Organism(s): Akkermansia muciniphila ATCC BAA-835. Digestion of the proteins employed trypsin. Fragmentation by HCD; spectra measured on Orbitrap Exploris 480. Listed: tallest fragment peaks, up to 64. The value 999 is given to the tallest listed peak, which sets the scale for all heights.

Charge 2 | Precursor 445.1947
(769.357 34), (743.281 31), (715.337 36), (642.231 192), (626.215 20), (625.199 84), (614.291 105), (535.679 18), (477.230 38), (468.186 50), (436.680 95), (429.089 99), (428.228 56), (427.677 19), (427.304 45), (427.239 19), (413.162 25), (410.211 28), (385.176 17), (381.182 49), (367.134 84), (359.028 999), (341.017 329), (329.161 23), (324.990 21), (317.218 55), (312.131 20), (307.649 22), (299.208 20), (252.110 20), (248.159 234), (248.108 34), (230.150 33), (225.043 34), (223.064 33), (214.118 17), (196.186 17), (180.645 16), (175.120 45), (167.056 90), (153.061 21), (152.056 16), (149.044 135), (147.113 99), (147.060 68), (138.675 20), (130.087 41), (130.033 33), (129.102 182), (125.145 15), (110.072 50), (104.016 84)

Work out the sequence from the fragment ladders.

The uncharged mass of the precursor at m/z 445.1947 (2+) is 888.375 Da.

We read the y series from the C-terminus, starting from water plus a proton (19.018):
y1 147.113: +128.095 = K
y2 248.159: +101.046 = T
y4 477.230: +229.071 = possibly D + N
y5 614.291: +137.061 = H
y6 715.337: +101.046 = T
How far from the last y ion to MH+? 174.05 = possibly A + C, or S + S

In the b series, reading runs from the N-terminus and begins at a proton (1.007):
b? 413.162: +412.155 = a gap that this step does not resolve
b? 642.231: +229.069 = possibly D + N
b? 743.281: +101.050 = T
From the last b ion to the whole peptide (MH+, less water): 128.09 = K

Reading, N- to C-terminus: <174.05>TH<229.069>TK (unresolved stretches are given as masses).

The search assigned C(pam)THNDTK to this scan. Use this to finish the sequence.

174.05 = C(pam) (calculated 174.046)
229.069 = ND (calculated 229.070)
Its calculated mass is 888.376 Da, and the precursor gives 888.375.

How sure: probable, 90%
Assigned peaks: immonium H 110.072, y1-H2O 129.102, y1-NH3 130.087, a1 147.060, y1 147.113, y2-H2O 230.150, a2 248.108, y2 248.159, y5++ 307.649, internal HND 367.134, b3 413.162, p-NH3++ 436.680, internal THND 468.186, y4 477.230, y5 614.291, b5-NH3 625.199, b5 642.231, y6 715.337, b6 743.281